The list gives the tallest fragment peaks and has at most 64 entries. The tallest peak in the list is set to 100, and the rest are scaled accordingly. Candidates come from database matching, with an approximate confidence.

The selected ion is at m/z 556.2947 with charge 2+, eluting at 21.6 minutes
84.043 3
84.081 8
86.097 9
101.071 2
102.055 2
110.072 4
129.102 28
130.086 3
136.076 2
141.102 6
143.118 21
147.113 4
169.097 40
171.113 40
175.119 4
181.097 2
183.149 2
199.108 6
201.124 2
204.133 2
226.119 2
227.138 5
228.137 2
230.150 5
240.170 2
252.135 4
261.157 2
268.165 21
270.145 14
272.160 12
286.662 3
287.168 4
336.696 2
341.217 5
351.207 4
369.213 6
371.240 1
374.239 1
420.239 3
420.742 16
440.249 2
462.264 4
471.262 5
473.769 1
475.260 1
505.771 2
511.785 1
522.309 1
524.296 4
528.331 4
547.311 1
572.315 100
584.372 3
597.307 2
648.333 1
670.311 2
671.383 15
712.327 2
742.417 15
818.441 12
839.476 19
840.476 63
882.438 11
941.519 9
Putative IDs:
#1 TKGLDFVGM[+15.9949]K (probable)
Error: +0.5 ppm
Matched intensity: 18%
Bonds covered: 6 of 9
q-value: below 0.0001
Source protein: Aspartate aminotransferase (SMACR_01203, A0A8S8ZXZ0)
Protein positions: 230-239
Taxon: Sordaria macrospora
Observed mass: 1110.575 Da
Residues whose order the peaks leave open: G3-L4, F6-G8
Fragment annotation: 84.081 immonium K-NH3, 86.097 immonium L/I, 129.102 y1-H2O, 130.086 y1-NH3, 147.113 y1, 230.150 b2, 270.145 b3-NH3, 473.769 y9-CH4SO++, 505.771 y9++, 524.296 p-CH4SO++, 597.307 y5, 648.333 y6-CH4SO, 712.327 y6, 818.441 b8, 882.438 y8
Likely interfering peptide: AVTPAVPAQTR (2+), giving 171.113 b2, 175.119 y1, 272.160 b3, 369.213 b4, 440.249 b5, 475.260 y4, 572.315 y5, 671.383 y6, 742.417 y7, 839.476 y8

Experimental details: Sample from Sordaria macrospora. The enzyme used for digestion was trypsin.